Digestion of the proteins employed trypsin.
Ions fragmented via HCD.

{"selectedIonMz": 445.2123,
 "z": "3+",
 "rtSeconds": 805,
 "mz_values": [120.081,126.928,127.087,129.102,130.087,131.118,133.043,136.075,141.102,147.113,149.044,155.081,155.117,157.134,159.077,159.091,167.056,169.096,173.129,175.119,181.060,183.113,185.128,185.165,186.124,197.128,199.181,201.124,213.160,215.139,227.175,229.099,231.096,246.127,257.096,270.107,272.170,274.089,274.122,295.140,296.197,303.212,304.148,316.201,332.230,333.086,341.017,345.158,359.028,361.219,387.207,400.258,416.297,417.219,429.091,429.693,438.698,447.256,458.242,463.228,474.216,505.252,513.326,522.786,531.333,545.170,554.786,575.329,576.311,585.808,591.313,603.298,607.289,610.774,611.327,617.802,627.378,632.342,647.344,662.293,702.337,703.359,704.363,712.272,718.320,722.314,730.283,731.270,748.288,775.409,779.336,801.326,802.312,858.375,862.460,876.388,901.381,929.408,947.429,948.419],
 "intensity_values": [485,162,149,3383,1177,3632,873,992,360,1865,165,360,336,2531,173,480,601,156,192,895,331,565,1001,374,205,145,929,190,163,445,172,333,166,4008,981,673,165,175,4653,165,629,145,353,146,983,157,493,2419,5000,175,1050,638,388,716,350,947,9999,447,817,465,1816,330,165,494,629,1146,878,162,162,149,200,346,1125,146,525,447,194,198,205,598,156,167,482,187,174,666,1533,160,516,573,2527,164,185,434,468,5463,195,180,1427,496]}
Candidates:
* ALC[Carbamidomethyl]LM[Oxidation]GVDADPR: 95%
Calculated monoisotopic mass: 1332.6166 Da
Error: -1.2 ppm
Intensity explained: 34%
Neutral mass: 1332.615 Da
Order not shown by the fragments: A1-L2, M5-G6, V7-D8
Matched peaks:
438.698: y8^2+
876.388: b8
157.134: a2
345.158: b3
947.429: b9
387.207: int LC[Carbamidomethyl]L
185.128: b2
429.693: y8-H2O^2+
175.119: y1
133.043: imm(C(cam))
458.242: b4
417.219: int LM[Oxidation]GV
662.293: b6
858.375: b8-H2O
929.408: b9-H2O
272.170: y2